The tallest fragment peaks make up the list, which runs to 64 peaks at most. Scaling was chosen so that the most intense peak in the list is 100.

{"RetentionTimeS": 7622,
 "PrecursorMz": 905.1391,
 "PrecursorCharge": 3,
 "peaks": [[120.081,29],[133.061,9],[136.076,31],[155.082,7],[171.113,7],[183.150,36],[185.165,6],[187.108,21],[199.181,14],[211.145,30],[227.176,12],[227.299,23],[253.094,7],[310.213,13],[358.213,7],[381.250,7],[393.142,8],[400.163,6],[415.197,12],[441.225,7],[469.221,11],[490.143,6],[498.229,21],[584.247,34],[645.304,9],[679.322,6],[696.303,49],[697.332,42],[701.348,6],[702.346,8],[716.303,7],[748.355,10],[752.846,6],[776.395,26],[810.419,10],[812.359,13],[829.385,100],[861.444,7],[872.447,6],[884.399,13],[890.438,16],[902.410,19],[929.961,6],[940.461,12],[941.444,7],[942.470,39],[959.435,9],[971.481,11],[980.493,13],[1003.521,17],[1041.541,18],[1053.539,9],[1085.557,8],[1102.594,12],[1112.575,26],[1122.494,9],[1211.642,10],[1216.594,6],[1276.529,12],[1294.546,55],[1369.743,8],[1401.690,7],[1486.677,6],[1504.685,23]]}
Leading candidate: not identified

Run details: Source organism: Arabidopsis thaliana. Recorded for this sample: strain: Col-0; material: seedlings, 7-day-old; extract: streptavidin pull-down of biotinylated proteins, on-bead trypsin digest. The protease used was trypsin. Data were collected with HCD fragmentation on Orbitrap Exploris 480.